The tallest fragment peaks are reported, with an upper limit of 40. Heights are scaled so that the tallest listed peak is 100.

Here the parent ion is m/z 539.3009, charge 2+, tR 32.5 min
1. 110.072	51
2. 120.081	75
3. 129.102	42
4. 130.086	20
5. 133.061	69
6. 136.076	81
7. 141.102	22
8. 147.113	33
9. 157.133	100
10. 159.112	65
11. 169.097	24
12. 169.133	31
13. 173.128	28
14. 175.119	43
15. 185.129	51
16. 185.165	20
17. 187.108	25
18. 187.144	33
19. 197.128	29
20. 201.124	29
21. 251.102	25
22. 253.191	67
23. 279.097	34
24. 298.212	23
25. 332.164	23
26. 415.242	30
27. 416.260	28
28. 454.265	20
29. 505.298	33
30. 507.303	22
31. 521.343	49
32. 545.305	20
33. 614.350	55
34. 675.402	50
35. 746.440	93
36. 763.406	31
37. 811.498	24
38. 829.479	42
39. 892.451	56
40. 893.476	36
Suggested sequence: ALM[Oxidation]AGLASSLK - 0.99
Theoretical neutral mass: 1076.5900 Da
Precursor error: -2.5 ppm
Bond coverage: 5 of 10
Observed mass: 1076.587 Da
Order not fixed by the main ion series: A1-L2, G5-L6, A7-L10
Ions assigned: y1-H2O (129.10), y1-NH3 (130.09), y1 (147.11), a2 (157.13), b2 (185.13), b3 (332.16), y5 (505.30), parent-CH4SO^2 (507.30), y7 (675.40), y8 (746.44), y9-CH4SO (829.48), y9 (893.48)
Probable co-eluting peptide: SVEFAEQIR, 2+, precursor 539.78. Ions: y1 (175.12), b2 (187.11), y3 (416.26), y4 (545.31), y6 (763.41), y7 (892.45)

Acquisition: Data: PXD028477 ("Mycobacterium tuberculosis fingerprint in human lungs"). The study covers Homo sapiens and Mycobacterium tuberculosis H37Rv. The sample: material: exhaled breath condensate; extract: total protein, trypsin digest. Digestion was done with trypsin. Instrument: Q Exactive HF-X.